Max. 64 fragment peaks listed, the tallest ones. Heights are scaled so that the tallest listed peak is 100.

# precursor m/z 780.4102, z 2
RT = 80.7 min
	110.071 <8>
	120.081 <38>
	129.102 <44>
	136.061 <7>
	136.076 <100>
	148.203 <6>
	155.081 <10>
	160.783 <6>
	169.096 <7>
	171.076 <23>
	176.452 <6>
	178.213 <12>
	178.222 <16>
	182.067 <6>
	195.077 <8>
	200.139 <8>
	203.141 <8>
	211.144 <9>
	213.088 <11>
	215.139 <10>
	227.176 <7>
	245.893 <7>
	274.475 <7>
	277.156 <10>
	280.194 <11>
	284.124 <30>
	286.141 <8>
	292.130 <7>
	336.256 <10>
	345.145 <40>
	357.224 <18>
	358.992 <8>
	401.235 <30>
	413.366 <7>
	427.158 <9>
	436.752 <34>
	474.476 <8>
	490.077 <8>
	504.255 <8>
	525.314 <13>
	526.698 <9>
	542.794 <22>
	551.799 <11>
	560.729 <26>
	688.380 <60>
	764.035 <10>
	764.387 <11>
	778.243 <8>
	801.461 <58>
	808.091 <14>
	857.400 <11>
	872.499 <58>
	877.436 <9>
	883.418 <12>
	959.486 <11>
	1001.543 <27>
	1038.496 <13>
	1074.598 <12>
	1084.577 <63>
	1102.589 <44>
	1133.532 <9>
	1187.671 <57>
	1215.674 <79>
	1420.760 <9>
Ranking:
1) RSIPAYLAETLYY: 99%
Formula: C74H110N16O21
Matched intensity: 60%
From protein: Annexin A5 (ANXA5, P08758)
Species: Homo sapiens
Fragment annotation: [(136.076, "Imm-Y"), (1215.674, "b11"), (1084.577, "b10-H2O"), (688.380, "b6"), (801.461, "b7"), (872.499, "b8"), (1187.671, "a11"), (1102.589, "b10"), (345.145, "y2"), (436.752, "b8^2"), (401.235, "b7^2"), (1001.543, "b9"), (542.794, "b10-H2O^2"), (357.224, "b3"), (525.314, "b5"), (1074.598, "a10"), (551.799, "b10^2"), (215.139, "int(TL)"), (277.156, "int(YL)"), (211.144, "int(IP)"), (169.096, "int(PA)")]

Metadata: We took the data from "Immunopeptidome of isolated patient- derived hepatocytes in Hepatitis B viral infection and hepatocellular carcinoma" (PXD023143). organism=Homo sapiens. Experimental condition: extract: HLA-I bound peptides (immunoprecipitation). A protease was not used on the sample before the peptides were measured. Measured on Orbitrap Fusion Lumos (HCD).